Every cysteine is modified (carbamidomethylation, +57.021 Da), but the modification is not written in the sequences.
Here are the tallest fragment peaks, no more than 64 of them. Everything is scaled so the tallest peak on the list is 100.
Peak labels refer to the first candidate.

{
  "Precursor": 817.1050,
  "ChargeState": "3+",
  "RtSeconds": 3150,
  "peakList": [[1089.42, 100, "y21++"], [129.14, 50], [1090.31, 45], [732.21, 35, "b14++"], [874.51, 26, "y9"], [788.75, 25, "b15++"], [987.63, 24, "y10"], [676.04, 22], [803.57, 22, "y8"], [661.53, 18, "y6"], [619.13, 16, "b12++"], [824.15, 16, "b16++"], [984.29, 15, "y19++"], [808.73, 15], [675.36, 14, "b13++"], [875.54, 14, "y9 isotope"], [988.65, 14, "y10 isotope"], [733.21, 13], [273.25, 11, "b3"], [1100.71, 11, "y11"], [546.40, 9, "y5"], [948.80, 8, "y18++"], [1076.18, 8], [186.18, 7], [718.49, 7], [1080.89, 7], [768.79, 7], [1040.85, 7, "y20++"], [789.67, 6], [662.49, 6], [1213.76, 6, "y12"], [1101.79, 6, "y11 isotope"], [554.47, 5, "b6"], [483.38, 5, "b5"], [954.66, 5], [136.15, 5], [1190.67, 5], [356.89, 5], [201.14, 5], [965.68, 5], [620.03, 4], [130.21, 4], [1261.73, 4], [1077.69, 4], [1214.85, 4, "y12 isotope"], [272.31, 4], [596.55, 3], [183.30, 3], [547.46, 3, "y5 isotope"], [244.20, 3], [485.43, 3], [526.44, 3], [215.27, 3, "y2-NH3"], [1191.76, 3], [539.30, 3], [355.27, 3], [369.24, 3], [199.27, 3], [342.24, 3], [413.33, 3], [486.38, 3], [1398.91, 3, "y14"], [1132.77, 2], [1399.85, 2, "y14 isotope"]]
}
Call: SGKPIASICHGQLILAAADTVNGR [0.99]
Elemental formula: C104H177N33O33S | Error: +1.0 ppm | Explained intensity: 60% | Order not shown by the fragments: S1-K3, S7-H10, G11-Q12, T20-R24

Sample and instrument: The material is from Arabidopsis thaliana. Sample details: material: seedlings; time: 10 days old. Peptides were generated by digestion with trypsin. Instrument used: Orbitrap Fusion. Fragments were measured at unit resolution, so match them within 0.5 m/z.